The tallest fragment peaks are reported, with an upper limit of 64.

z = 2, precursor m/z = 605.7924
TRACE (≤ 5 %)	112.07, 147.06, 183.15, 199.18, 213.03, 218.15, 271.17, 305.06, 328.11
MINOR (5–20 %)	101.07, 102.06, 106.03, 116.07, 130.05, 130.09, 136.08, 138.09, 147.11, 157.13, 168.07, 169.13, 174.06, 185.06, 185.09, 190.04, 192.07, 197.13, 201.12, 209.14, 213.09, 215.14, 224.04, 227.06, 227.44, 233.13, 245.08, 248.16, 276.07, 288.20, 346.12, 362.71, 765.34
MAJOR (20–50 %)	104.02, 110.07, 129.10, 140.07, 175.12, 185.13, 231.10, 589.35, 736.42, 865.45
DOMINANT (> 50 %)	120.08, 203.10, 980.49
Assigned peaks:
- 175.12: y1 +R
- 288.20: y2 +L
- 589.35: y5 +GMI
- 736.42: y6 +F
- 865.45: y7 +E
- 980.49: y8 +D
- 231.10: b2 +TE
- 346.12: b3 +D
- 271.17: y2-NH3
- 213.09: b2-H2O
- 328.11: b3-H2O
- 203.10: a2
- 227.06: int(ED-H2O)
- 245.08: int(ED)
- 102.06: E immonium
- 120.08: F immonium
Possible peptides:
1. TEDEFGMILR 0.99
Molecular formula: C52H83N13O18S | Calculated mass: 1209.5700 Da | Matched intensity: 56% | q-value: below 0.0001 | Protein: Type III pantothenate kinase (coaX, P37564)

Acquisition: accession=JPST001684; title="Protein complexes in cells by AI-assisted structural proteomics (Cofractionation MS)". The sample originates from Bacillus subtilis subsp. subtilis str. 168. Sample conditions: strain: 168. The proteins had been digested by trypsin. Instrument = Q Exactive.